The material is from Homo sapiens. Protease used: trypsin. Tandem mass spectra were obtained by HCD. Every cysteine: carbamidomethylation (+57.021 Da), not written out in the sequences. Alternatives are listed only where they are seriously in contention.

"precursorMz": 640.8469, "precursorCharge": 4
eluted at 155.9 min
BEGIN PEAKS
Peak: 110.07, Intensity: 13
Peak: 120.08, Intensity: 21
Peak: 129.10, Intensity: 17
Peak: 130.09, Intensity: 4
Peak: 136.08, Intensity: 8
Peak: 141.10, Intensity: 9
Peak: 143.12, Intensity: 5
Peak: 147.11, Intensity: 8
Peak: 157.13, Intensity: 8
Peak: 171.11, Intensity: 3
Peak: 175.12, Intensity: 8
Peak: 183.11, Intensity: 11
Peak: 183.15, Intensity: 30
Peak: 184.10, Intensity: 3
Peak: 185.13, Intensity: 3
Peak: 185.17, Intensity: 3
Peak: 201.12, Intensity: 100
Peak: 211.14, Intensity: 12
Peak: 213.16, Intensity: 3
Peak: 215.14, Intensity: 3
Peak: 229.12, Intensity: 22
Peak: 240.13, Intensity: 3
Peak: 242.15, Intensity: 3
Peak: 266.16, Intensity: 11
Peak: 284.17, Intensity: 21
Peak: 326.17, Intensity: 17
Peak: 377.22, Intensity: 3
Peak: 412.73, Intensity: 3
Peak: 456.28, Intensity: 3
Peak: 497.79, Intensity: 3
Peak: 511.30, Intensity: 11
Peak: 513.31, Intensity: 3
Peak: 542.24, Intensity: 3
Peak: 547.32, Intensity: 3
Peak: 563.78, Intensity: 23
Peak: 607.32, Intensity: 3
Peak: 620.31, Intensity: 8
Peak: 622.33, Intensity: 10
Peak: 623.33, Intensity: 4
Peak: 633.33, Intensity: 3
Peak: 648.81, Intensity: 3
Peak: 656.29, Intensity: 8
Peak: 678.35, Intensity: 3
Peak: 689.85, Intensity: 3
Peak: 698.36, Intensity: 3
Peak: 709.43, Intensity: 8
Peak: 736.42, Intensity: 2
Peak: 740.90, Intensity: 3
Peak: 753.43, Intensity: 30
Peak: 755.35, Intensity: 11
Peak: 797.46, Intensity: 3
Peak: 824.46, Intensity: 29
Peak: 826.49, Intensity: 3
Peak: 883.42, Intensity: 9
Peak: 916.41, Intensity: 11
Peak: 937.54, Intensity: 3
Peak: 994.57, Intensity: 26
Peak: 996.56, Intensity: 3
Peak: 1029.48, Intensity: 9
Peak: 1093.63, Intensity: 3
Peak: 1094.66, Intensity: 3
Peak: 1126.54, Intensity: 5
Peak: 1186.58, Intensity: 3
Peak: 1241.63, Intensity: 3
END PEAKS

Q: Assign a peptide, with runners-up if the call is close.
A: DLPLDSENVQKDLVGLAIENLHK 99%

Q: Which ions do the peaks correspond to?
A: 110.07 -> immonium H, 129.10 -> y1-H2O, 130.09 -> y1-NH3, 143.12 -> int GL-CO, 147.11 -> y1, 157.13 -> int LA-CO, 171.11 -> int GL, 183.15 -> int LP-CO, 185.13 -> int LA, 185.17 -> int LV-CO, 201.12 -> a2, 211.14 -> int LP, 213.16 -> int LV, 229.12 -> b2, 242.15 -> int GLA, 266.16 -> y2-H2O, 284.17 -> y2, 326.17 -> b3, 377.22 -> y6++, 412.73 -> y7++, 456.28 -> int KDLV, 497.79 -> y9++, 511.30 -> y4, 542.24 -> int PLDSE, 547.32 -> y10++, 620.31 -> b11++, 622.33 -> y5-H2O, 656.29 -> int PLDSEN, 753.43 -> y6, 824.46 -> y7, 937.54 -> y8, 994.57 -> y9, 1093.63 -> y10

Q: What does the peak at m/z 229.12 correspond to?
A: For m/z 229.12, the assignment is b2: the first 2 residues (DL), charge 1+.

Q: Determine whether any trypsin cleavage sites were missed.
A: Yes, 1; the enzyme did not cut after K11.

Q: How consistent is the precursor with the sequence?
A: m/z calculated: 640.8459. Resulting error: +1.6 ppm.

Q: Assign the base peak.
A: m/z 201.12 is assigned as a2, that is, the first 2 residues (DL), charge 1+, minus CO.